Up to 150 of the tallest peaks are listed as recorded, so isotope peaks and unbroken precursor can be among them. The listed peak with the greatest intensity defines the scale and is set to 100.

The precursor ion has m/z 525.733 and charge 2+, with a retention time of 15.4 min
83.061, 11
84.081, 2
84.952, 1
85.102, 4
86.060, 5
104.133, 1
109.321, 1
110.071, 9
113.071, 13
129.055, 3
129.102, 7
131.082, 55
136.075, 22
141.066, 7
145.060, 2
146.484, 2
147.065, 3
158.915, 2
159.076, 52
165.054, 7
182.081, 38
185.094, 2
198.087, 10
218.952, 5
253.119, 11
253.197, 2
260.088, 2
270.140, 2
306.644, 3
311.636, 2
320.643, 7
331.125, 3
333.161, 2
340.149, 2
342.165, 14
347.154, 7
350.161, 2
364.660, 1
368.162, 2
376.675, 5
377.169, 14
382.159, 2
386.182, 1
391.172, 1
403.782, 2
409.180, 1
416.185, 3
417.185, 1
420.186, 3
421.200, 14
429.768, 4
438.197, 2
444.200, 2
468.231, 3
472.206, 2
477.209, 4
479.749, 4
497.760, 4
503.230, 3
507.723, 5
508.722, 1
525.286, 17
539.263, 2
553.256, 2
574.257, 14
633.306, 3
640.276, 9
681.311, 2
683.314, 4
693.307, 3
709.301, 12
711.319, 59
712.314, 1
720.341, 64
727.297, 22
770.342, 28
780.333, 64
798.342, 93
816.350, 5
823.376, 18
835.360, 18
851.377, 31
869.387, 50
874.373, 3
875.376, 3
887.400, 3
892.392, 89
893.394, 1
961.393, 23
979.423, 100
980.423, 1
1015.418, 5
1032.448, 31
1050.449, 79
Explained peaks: 182.081 = y1 | 253.119 = y2 | 340.149 = y3 | 477.209 = y4 | 633.306 = y5 | 720.341 = y6 | 835.360 = y7 | 892.392 = y8 | 979.423 = y9 | 159.076 = b2 | 331.125 = b4 | 574.257 = b6 | 711.319 = b7 | 798.342 = b8 | 869.387 = b9 | 409.180 = y7-H2O++ | 874.373 = y8-H2O | 141.066 = b2-H2O | 198.087 = b3-H2O | 693.307 = b7-H2O | 347.154 = b7-H2O++ | 780.333 = b8-H2O | 851.377 = b9-H2O | 131.082 = a2 | 145.060 = SG internal | 260.088 = SGD internal | 468.231 = SRHS internal | 110.071 = immonium H | 136.075 = immonium Y | 875.376 = y8-H2O isotope | 893.394 = y8 isotope | 980.423 = y9 isotope
Leading candidate: ASGDSRHSAY
Reliability: confident, 99%
Also possible: none
PTMs: none
Molecular formula: C42H63N15O17
Theoretical neutral mass: 1049.4526 Da
Explained intensity: 65%
Bonds covered: 9 of 9
From protein: KN motif and ankyrin repeat domain-containing protein 2 (KANK2, Q63ZY3)
Taxon: Homo sapiens
Measured neutral mass: 1049.451 Da
Order not fixed by the main ion series: none

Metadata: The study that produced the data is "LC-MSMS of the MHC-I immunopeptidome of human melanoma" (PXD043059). The sample analysed here came from Homo sapiens. Experimental condition: extract: MHC class I immunoprecipitated peptides. The peptides went into the measurement without being digested by a protease. Instrument = orbitrap.